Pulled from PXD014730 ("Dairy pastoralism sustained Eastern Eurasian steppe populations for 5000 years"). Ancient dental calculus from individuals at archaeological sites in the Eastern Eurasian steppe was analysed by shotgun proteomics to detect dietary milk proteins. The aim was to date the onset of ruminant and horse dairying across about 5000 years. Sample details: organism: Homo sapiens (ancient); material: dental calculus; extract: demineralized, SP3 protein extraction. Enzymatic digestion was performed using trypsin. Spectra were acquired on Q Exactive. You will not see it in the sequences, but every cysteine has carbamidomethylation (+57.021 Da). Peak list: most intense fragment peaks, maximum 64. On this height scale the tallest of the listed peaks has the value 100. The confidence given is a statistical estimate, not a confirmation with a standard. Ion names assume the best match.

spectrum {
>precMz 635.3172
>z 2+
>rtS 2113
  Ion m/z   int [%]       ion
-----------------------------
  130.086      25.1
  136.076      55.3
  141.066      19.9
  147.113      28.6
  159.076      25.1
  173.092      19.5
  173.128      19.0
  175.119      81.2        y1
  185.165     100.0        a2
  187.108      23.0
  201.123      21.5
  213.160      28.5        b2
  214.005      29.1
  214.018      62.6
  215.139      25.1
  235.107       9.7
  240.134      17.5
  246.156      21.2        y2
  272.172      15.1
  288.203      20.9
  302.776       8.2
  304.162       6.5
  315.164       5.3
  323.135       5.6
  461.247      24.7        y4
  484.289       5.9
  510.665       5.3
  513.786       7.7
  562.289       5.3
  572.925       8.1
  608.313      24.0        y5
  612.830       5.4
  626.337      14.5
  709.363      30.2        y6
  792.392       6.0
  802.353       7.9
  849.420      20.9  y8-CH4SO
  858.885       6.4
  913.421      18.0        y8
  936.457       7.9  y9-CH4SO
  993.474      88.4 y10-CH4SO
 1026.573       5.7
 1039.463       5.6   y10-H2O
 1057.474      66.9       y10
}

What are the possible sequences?
LVGSGM(+15.99)TFSQAR
Certainty: 99%

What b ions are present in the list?
b2.

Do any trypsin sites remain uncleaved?
The peptide contains none.

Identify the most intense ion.
m/z 185.165 represents a2, namely the first 2 residues (LV), charge 1+, minus CO.